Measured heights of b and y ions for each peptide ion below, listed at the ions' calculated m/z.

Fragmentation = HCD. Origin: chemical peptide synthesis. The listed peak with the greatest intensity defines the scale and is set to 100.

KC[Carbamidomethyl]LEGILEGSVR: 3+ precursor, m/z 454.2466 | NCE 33
175.119 29.0 (y1+)
181.113 2.0 (y3++)
274.187 5.8 (y2+)
289.133 2.4 (b2+)
330.687 2.5 (y6++)
361.219 8.6 (y3+)
402.217 4.0 (b3+)
418.241 100.0 (y4+)
472.250 0.7 (b8++)
480.261 0.8 (y9++)
531.260 4.9 (b4+)
547.283 96.8 (y5+)
588.281 33.5 (b5+)
660.367 32.6 (y6+)
701.365 52.4 (b6+)
814.449 8.1 (b7+)

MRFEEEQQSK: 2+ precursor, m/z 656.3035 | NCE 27
147.113 41.5 (y1+)
234.145 100.0 (y2+)
288.149 22.0 (b2+)
362.203 24.6 (y3+)
411.676 10.5 (b6++)
435.217 4.1 (b3+)
475.705 25.9 (b7++)
490.262 26.2 (y4+)
539.735 18.1 (b8++)
564.260 26.4 (b4+)
583.251 16.8 (b9++)
590.783 3.8 (y9++)
619.305 28.5 (y5+)
693.302 42.7 (b5+)
748.347 14.1 (y6+)
822.345 54.0 (b6+)
877.390 3.8 (y7+)
950.404 55.4 (b7+)
1024.458 20.2 (y8+)
1078.462 58.8 (b8+)
1165.494 31.3 (b9+)

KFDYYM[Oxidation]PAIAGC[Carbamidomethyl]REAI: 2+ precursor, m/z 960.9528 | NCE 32
276.171 6.7 (b2+)
391.198 22.3 (b3+)
554.261 12.5 (b4+)
648.313 4.7 (y5+)
705.335 15.3 (y6+)
717.315 11.6 (b12++)
717.324 11.6 (b5+)
776.372 29.0 (y7+)
864.360 7.5 (b6+)
889.456 7.9 (y8+)
960.493 5.2 (y9+)
1057.546 100.0 (y10+)
1204.581 13.0 (y11+)
1367.645 4.8 (y12+)

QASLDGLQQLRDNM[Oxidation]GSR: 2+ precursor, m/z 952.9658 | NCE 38
175.119 100.0 (y1+)
200.103 69.3 (b2+)
262.151 11.4 (y2+)
287.135 36.6 (b3+)
319.172 52.8 (y3+)
580.251 35.4 (y5+)
695.846 91.2 (y12++)
1325.681 70.5 (b12+)

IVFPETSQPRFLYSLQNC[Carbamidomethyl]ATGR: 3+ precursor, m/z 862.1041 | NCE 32
175.119 14.6 (y1+)
213.160 99.7 (b2+)
232.140 7.4 (y2+)
360.228 7.9 (b3+)
404.225 6.3 (y4+)
564.256 12.0 (y5+)
678.299 18.4 (y6+)
806.357 18.6 (y7+)
841.925 19.6 (y14++)
919.441 8.6 (y8+)
949.471 11.7 (y16++)
999.994 32.3 (y17++)
1006.473 17.5 (y9+)
1064.516 31.6 (y18++)
1113.042 100.0 (y19++)
1186.576 31.6 (y20++)

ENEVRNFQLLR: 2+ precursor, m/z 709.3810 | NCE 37
175.119 100.0 (y1+)
244.093 28.7 (b2+)
288.203 13.8 (y2+)
373.135 21.1 (b3+)
401.287 13.9 (y3+)
445.212 3.6 (b7++)
472.204 1.3 (b4+)
473.783 5.1 (y7++)
509.241 3.7 (b8++)
523.317 66.5 (y8++)
529.346 15.9 (y4+)
565.783 1.4 (b9++)
587.838 4.2 (y9++)
628.305 9.9 (b5+)
644.860 35.3 (y10++)
676.414 21.7 (y5+)
742.348 7.2 (b6+)
790.457 44.2 (y6+)
889.416 12.1 (b7+)
946.558 1.1 (y7+)
1017.475 27.1 (b8+)
1130.559 16.4 (b9+)
1243.643 9.9 (b10+)

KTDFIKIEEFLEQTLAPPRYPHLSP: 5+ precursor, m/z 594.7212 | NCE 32
116.071 73.5 (y1+)
203.103 52.9 (y2+)
345.177 9.6 (b3+)
492.245 8.7 (b4+)
532.288 100.0 (y9++)
552.800 23.6 (b9++)
567.806 41.0 (y10++)
605.329 63.5 (b5+)
624.348 22.8 (y11++)
626.335 66.5 (b10++)
674.872 29.2 (y12++)
682.877 48.3 (b11++)
733.424 25.9 (b6+)
738.902 19.3 (y13++)
747.398 28.8 (b12++)
811.427 12.9 (b13++)
966.516 15.7 (y8+)
1063.568 21.3 (y9+)
1104.594 8.9 (b9+)